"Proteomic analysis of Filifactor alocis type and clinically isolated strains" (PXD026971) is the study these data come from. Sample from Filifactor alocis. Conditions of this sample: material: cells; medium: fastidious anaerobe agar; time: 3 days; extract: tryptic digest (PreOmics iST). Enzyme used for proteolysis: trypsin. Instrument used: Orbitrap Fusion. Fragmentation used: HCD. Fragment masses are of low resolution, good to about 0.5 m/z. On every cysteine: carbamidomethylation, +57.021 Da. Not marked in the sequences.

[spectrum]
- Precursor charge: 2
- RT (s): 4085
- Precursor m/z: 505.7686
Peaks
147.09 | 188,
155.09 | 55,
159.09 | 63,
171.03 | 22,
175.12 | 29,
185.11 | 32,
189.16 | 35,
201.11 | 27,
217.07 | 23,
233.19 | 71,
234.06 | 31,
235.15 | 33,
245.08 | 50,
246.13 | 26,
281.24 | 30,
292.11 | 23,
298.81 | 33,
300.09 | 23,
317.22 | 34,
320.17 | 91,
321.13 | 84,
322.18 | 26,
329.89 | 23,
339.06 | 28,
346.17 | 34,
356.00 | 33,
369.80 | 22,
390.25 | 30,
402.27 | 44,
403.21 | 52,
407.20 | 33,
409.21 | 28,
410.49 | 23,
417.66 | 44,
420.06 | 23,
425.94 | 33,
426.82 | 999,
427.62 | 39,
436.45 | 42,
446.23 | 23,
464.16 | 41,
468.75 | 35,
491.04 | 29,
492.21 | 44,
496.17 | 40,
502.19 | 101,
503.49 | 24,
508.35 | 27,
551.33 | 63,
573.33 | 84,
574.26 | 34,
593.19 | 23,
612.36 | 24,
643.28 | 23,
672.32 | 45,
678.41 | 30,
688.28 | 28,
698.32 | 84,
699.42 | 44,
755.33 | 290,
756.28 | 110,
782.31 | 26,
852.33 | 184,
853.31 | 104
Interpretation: GTPGFSFGLK - confident
Formula: C48H71N11O13; Monoisotopic mass: 1009.5233 Da; Precursor error: -0.6 ppm; Explained intensity: 55%; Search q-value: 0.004; Organism: Filifactor alocis
Assignments: y1 at 147.09 | b2 at 159.09 | y3-NH3 at 300.09 | y3 at 317.22 | y8²⁺ at 426.82 | y4-H2O at 446.23 | y4 at 464.16 | y5 at 551.33 | y6 at 698.32 | y6 isotope at 699.42 | y7 at 755.33 | y7 isotope at 756.28 | y8 at 852.33 | y8 isotope at 853.31